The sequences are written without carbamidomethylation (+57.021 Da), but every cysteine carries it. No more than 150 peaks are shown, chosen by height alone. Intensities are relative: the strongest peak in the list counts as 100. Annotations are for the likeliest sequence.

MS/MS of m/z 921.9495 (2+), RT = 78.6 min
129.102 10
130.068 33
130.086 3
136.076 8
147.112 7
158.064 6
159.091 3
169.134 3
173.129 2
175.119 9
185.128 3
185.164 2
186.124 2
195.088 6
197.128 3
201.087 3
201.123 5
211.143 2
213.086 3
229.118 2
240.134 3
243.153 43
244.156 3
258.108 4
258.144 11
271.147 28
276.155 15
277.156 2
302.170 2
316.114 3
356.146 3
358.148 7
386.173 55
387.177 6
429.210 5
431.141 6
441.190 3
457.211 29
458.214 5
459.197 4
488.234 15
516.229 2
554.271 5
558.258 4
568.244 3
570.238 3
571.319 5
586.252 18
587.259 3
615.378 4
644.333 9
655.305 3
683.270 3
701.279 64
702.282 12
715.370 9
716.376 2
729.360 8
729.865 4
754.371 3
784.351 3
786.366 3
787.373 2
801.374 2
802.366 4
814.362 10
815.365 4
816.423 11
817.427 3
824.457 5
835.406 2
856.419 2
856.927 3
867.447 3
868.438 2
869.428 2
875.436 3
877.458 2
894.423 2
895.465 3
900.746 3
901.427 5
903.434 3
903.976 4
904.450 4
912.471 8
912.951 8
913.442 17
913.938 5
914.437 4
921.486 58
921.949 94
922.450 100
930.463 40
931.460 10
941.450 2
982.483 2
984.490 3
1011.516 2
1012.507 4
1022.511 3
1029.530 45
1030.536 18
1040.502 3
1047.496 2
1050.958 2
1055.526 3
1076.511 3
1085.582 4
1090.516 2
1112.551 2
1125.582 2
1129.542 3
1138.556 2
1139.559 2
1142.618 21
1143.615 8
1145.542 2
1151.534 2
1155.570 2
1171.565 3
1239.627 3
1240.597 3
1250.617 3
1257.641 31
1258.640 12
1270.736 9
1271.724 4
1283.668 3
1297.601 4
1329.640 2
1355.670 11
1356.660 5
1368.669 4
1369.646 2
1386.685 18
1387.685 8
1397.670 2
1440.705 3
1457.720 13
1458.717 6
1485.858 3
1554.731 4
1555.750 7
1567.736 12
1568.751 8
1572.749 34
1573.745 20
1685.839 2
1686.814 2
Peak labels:
- 147.112: y1 +K
- 276.155: y2 +E
- 488.234: y4 +PD
- 644.333: y5 +R
- 715.370: y6 +A
- 816.423: y7 +T
- 930.463: y8 +N
- 1029.530: y9 +V
- 1142.618: y10 +I
- 1257.641: y11 +D
- 1386.685: y12 +E
- 1457.720: y13 +A
- 729.360: y13²⁺
- 1572.749: y14 +D
- 1685.839: y15 +L
- 158.064: b1 +(+26.02)-M
- 271.147: b2 +L
- 386.173: b3 +D
- 457.211: b4 +A
- 586.252: b5 +E
- 701.279: b6 +D
- 814.362: b7 +I
- 1355.670: b12
- 1567.736: b14 +PD
- 129.102: y1-H2O
- 130.086: y1-NH3
- 258.144: y2-H2O
- 1011.516: y9-H2O
- 1012.507: y9-NH3
- 1125.582: y10-NH3
- 1239.627: y11-H2O
- 1368.669: y12-H2O
- 1369.646: y12-NH3
- 1440.705: y13-NH3
- 1554.731: y14-H2O
- 568.244: b5-H2O
- 683.270: b6-H2O
- 130.068: a1
- 243.153: a2
- 558.258: a5
- 786.366: a7
- 912.951: prec-H2O²⁺
- 921.949: prec²⁺
- 201.087: AE internal
- 201.123: LD-CO internal
- 213.086: PD internal
- 229.118: LD internal
- 316.114: DAE internal
- 431.141: DAED internal
- 244.156: a2 isotope
- 277.156: y2 isotope
- 387.177: b3 isotope
- 458.214: b4 isotope
- 587.259: b5 isotope
- 702.282: b6 isotope
- 716.376: y6 isotope
- 729.865: y13²⁺ isotope
- 787.373: a7 isotope
- 815.365: b7 isotope
- 817.427: y7 isotope
- 922.450: prec²⁺ isotope
- 931.460: y8 isotope
- 1030.536: y9 isotope
- 1143.615: y10 isotope
- 1258.640: y11 isotope
- 1387.685: y12 isotope
- 1458.717: y13 isotope
- 1568.751: b14 isotope
- 1573.745: y14 isotope
Hits:
  (+26.02)-MLDAEDIVNTARPDEK 85%
Modified residues: an acetaldehyde adduct on the N-terminus
Precursor error: +0.8 ppm
Backbone bonds with an ion: 14 of 15
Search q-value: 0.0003
From protein: Alpha-actinin-4 (Actn4, P57780)
Residues: 241-256
Species: Mus musculus
Observed mass: 1841.884 Da
Order taken from the database: P13-D14

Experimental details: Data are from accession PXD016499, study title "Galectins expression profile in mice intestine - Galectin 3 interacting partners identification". Sample origin: Mus musculus. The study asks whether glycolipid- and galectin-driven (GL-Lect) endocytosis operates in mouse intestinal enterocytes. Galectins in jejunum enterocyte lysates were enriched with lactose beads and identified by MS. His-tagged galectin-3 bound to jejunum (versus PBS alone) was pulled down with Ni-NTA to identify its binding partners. Sample details: strain: C57BL/6; material: jejunum enterocytes. Digestion: trypsin. Fragmentation was carried out by HCD.